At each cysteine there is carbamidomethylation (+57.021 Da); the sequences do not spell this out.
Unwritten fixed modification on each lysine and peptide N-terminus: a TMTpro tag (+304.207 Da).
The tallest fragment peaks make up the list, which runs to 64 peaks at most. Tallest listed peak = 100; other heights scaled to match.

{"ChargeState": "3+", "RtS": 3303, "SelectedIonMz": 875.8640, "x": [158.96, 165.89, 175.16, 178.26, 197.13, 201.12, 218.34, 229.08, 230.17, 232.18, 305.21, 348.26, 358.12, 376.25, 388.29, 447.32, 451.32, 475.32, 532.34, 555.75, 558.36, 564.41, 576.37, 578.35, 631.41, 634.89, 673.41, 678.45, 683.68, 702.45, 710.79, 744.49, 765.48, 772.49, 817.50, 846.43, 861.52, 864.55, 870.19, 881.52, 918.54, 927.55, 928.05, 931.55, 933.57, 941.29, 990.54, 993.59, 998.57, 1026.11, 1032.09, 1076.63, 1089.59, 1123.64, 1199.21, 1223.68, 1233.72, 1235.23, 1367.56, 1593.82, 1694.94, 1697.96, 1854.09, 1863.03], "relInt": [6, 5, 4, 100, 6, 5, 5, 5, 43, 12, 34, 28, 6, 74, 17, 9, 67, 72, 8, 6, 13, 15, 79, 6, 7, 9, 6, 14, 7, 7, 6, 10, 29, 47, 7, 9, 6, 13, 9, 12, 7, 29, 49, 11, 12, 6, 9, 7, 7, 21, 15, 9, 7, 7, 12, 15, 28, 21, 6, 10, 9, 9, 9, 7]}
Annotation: y1 451.32; y2 564.41; y3 678.45; y4 765.48; y5 864.55; y6 993.59; y8 1223.68; y11 1854.09; y11^2 927.55; b1 376.25; b2 475.32; b3 576.37; b4 673.41; b5 772.49; b11^2 881.52; y11-18^2 918.54; b3-18 558.36; a1 348.26; a2 447.32; a5 744.49; prec-17^3 870.19; int. PV 197.13; int. VT 201.12; int. PTK 631.41; int. PTKTEE 990.54; whole tag 305.21; y11^2 isotope 928.05
Suggested sequence: AVTPVPTKTEEVSNLK
Confidence in the match: 99%
Other candidates: n/a
Mods: only the fixed ones; Formula: C99[13C]21H204N22[15N]6O35; Theoretical neutral mass: 2624.5571 Da; Intensity explained: 59%; Taxon: Mus musculus; Order not fixed by the main ion series: P6-K8, T9-E10

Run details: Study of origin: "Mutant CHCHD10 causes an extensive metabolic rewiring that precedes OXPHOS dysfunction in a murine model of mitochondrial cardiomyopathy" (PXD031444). Source organism: Mus musculus. Recorded for this sample: material: heart. The proteins were cleaved with trypsin. Fragmentation was carried out by HCD, with Orbitrap Fusion Lumos as the instrument.